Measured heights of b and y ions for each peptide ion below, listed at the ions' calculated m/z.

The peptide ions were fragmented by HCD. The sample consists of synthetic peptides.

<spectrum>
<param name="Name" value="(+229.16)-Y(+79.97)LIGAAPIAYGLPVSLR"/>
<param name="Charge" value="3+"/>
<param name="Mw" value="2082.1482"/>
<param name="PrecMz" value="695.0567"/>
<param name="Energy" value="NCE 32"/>
<mz_values>175.119 286.182 571.356 586.284 593.353 684.440 699.368 741.462 756.389 827.427 898.464 904.525 975.562 1088.646 1108.600 1185.699</mz_values>
<intensity_values>6 3 43 4 8 8 7 43 13 34 100 37 37 7 2 10</intensity_values>
<annotation>"y1" "y5 2+" "y5" "b2" "y11 2+" "y6" "b3" "y7" "b4" "b5" "b6" "y8" "y9" "y10" "b8" "y11"</annotation>
</spectrum>

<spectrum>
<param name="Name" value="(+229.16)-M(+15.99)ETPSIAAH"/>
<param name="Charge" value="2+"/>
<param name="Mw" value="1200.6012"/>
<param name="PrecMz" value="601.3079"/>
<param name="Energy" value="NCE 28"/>
<mz_values>156.077 227.114 298.151 377.206 411.235 506.248 595.320 607.296 696.367 791.381 825.410 904.465 975.502 1046.539</mz_values>
<intensity_values>100 32 15 2 2 4 6 15 2 19 2 23 42 89</intensity_values>
<annotation>"y1" "y2" "y3" "b1" "y4" "b2" "y6" "b3" "y7" "b5" "y8" "b6" "b7" "b8"</annotation>
</spectrum>

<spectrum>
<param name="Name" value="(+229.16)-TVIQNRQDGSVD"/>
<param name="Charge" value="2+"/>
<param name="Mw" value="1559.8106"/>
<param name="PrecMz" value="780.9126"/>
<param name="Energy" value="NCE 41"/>
<mz_values>233.113 331.218 430.286 471.290 535.319 543.370 592.833 620.252 621.344 664.860 671.429 714.394 776.353 785.472 890.396 941.573 1018.455 1131.539 1184.658 1230.607 1241.680</mz_values>
<intensity_values>11 70 95 25 10 100 95 3 10 30 66 7 9 34 12 6 13 28 3 26 8</intensity_values>
<annotation>"y2" "b1" "b2" "b6 2+" "b7 2+" "b3" "b8 2+" "y6" "b9 2+" "b10 2+" "b4" "b11 2+" "y7" "b5" "y8" "b6" "y9" "y10" "b8" "y11" "b9"</annotation>
</spectrum>

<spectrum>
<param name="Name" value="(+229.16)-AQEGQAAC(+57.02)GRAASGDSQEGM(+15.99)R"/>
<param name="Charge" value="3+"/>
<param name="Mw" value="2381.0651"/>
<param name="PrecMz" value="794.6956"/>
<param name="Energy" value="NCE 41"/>
<mz_values>175.119 301.207 379.176 429.266 508.218 558.308 615.330 629.812 665.330 700.849 723.309 743.389 772.875 814.426 830.389 873.905 885.463 937.934 1002.456 1030.966</mz_values>
<intensity_values>47 42 7 33 2 36 21 20 5 6 7 46 6 33 100 14 28 17 13 12</intensity_values>
<annotation>"y1" "b1" "y3" "b2" "y4" "b3" "b4" "b10 2+" "b11 2+" "b12 2+" "y6" "b5" "b14 2+" "b6" "b15 2+" "b16 2+" "b7" "b17 2+" "b18 2+" "b19 2+"</annotation>
</spectrum>

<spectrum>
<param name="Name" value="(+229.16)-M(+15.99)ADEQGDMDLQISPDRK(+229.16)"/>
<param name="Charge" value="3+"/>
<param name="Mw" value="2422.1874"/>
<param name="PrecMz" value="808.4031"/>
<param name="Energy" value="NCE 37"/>
<mz_values>266.692 372.732 376.276 377.206 416.248 448.243 472.790 532.377 536.819 563.270 593.361 650.875 692.312 716.395 802.419 831.489 866.448 930.970 944.573 988.483 992.419 1024.002 1072.631 1185.715 1238.487</mz_values>
<intensity_values>60 7 19 6 13 4 6 20 6 8 100 7 4 39 13 20 6 20 11 6 7 9 7 5 4</intensity_values>
<annotation>"y2 2+" "y4 2+" "y1" "b1" "y5 2+" "b2" "y6 2+" "y2" "y7 2+" "b3" "y8 2+" "y9 2+" "b4" "y10 2+" "y12 2+" "y5" "y13 2+" "y14 2+" "y6" "y15 2+" "b7" "y16 2+" "y7" "y8" "b9"</annotation>
</spectrum>

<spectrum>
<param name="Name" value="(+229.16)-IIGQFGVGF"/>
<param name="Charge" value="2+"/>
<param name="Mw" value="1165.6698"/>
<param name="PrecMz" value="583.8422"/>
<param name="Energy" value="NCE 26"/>
<mz_values>166.086 223.108 322.176 343.254 379.198 456.338 513.360 526.266 641.418 788.487 845.508 944.577 1001.598</mz_values>
<intensity_values>13 30 4 2 2 4 3 3 44 23 100 45 13</intensity_values>
<annotation>"y1" "y2" "y3" "b1" "y4" "b2" "b3" "y5" "b4" "b5" "b6" "b7" "b8"</annotation>
</spectrum>

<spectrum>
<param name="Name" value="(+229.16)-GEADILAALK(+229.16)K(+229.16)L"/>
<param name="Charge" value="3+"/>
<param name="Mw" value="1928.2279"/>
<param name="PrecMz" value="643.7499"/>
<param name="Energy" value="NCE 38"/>
<mz_values>287.192 416.234 423.812 480.355 487.271 489.360 515.873 551.392 602.298 607.934 664.476 715.382 720.945 721.989 757.508 822.029 828.466 846.618 899.504 959.702 970.541 1030.739 1083.625 1101.776 1214.860</mz_values>
<intensity_values>9 24 10 21 9 30 28 29 100 18 70 47 25 14 17 15 21 21 19 15 13 14 5 13 6</intensity_values>
<annotation>"b1" "b2" "y3 2+" "y4 2+" "b3" "y2" "y5 2+" "y6 2+" "b4" "y7 2+" "y8 2+" "b5" "b10 2+" "y9 2+" "y10 2+" "y11 2+" "b6" "y3" "b7" "y4" "b8" "y5" "b9" "y6" "y7"</annotation>
</spectrum>

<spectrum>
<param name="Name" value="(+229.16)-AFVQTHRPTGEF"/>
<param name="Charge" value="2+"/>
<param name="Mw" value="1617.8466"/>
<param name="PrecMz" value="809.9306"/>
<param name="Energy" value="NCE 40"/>
<mz_values>166.086 301.207 448.276 453.198 457.258 535.309 547.344 550.251 675.403 706.352 727.391 776.450 843.411 913.509 944.458 1072.517 1171.585 1318.654</mz_values>
<intensity_values>7 100 93 5 4 26 64 31 61 15 17 42 18 22 21 21 21 20</intensity_values>
<annotation>"y1" "b1" "b2" "y4" "b6 2+" "b7 2+" "b3" "y5" "b4" "y6" "b11 2+" "b5" "y7" "b6" "y8" "y9" "y10" "y11"</annotation>
</spectrum>

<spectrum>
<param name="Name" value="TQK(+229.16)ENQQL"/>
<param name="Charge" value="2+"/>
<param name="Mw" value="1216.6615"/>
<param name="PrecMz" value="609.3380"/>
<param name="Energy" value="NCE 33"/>
<mz_values>132.102 230.114 260.160 358.711 415.732 479.761 543.791 587.371 716.414 830.457 958.516 988.562</mz_values>
<intensity_values>7 57 42 15 35 100 30 47 62 89 71 33</intensity_values>
<annotation>"y1" "b2" "y2" "b4 2+" "b5 2+" "b6 2+" "b7 2+" "b3" "b4" "b5" "b6" "y6"</annotation>
</spectrum>

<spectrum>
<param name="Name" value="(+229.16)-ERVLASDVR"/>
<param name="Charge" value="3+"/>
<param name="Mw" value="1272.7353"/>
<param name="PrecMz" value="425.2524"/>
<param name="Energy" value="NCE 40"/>
<mz_values>175.119 258.161 274.187 307.695 359.213 364.237 389.214 399.755 443.271 458.272 476.246 500.785 515.314 547.283 660.367 759.436</mz_values>
<intensity_values>35 15 100 2 4 3 2 3 5 1 5 39 1 10 4 2</intensity_values>
<annotation>"y1" "b2 2+" "y2" "b3 2+" "b1" "b4 2+" "y3" "b5 2+" "b6 2+" "y8 2+" "y4" "b7 2+" "b2" "y5" "y6" "y7"</annotation>
</spectrum>

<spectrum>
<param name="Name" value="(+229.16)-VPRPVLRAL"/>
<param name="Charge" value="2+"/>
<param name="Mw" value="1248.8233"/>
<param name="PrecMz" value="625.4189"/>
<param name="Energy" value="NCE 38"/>
<mz_values>132.102 203.139 329.239 359.240 389.760 446.303 461.303 472.324 524.353 559.872 582.393 668.445 778.514 891.598 921.599 1047.699</mz_values>
<intensity_values>4 5 100 7 2 2 44 4 69 13 11 34 2 3 29 1</intensity_values>
<annotation>"y1" "y2" "b1" "y3" "b5 2+" "b6 2+" "y8 2+" "y4" "b7 2+" "b8 2+" "b3" "y6" "b5" "b6" "y8" "b7"</annotation>
</spectrum>

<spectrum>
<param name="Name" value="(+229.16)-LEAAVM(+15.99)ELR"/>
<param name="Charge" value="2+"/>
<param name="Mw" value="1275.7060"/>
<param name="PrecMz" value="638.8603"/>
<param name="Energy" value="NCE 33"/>
<mz_values>175.119 288.203 343.254 417.246 472.297 543.334 614.371 663.349 713.440 734.387 805.424 860.475 934.466 989.518 1102.602</mz_values>
<intensity_values>38 100 24 4 24 11 30 2 29 2 5 4 6 11 3</intensity_values>
<annotation>"y1" "y2" "b1" "y3" "b2" "b3" "b4" "y5" "b5" "y6" "y7" "b6" "y8" "b7" "b8"</annotation>
</spectrum>

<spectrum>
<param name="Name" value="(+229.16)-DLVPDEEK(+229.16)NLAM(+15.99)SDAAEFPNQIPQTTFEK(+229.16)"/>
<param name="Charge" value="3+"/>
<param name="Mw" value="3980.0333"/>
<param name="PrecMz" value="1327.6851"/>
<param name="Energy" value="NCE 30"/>
<mz_values>345.197 376.276 458.281 505.318 540.300 557.350 596.842 652.387 749.911 753.434 766.420 769.429 806.453 839.954 841.972 854.482 898.472 915.490 982.541 1016.519 1027.515 1052.038 1079.593 1087.556 1152.078 1192.677 1225.612 1274.138 1299.141 1331.160 1395.189 1434.779 1451.731 1531.832 1678.900</mz_values>
<intensity_values>7 8 7 5 5 23 2 3 2 4 9 9 7 5 4 6 3 5 3 21 3 7 100 11 30 12 39 9 3 7 12 3 22 20 3</intensity_values>
<annotation>"b1" "y1" "b2" "y2" "y7 2+" "b3" "y8 2+" "y3" "b9 2+" "y4" "y11 2+" "b5" "b10 2+" "y12 2+" "b11 2+" "y5" "b6" "b12 2+" "y6" "b14 2+" "b7" "b15 2+" "y7" "b16 2+" "b17 2+" "y8" "b18 2+" "b19 2+" "y21 2+" "b20 2+" "b21 2+" "y10" "b22 2+" "y11" "y12"</annotation>
</spectrum>